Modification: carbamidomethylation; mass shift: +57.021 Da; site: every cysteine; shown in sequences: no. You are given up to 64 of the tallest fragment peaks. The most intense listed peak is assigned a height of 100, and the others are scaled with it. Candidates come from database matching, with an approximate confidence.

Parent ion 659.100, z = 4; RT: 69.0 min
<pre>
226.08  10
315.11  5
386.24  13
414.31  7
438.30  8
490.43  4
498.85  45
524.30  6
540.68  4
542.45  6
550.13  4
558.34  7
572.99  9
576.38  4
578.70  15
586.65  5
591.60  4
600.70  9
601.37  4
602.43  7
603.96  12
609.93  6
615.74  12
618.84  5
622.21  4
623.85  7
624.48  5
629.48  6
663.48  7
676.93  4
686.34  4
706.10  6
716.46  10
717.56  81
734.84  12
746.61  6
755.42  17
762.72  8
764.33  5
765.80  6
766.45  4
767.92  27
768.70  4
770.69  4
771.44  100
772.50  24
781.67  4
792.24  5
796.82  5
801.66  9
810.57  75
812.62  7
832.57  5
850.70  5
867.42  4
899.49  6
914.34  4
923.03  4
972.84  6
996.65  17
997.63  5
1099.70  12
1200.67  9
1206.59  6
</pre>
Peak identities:
ion	m/z
y7	771.44
y9 +PQ	996.65
y9 2+	498.85
y13 2+	717.56
y14 2+ +T	767.92
y15 2+ +E	832.57
b7	542.45
b12	1099.70
b13 +T	1200.67
b13 2+	600.70
b15 2+ +PL	706.10
b16 2+ +V	755.42
b17-H2O 2+	810.57
y7 iso1	772.50
y9 iso1	997.63
Proposed peptide: GSGLVGALDEAETPLVQPQPELEVGK
Confidence in the match: good
Close rivals: n/a
PTMs: none
Formula: C115H189N29O41
Calculated monoisotopic mass: 2632.3596 Da
Explained intensity: 58%
Backbone bonds with an ion: 8 of 25

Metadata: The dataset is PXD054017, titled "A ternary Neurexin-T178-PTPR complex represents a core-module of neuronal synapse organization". The study covers Mus musculus and Rattus norvegicus. Conditions of this sample: material: brain membrane fraction; treatment: affinity purification with anti-CAC1E; method: Orbitrap Elite, CID top10. The protease here was trypsin. The peptide ions were fragmented by CID. Fragments were measured at unit resolution, so match them within 0.5 m/z.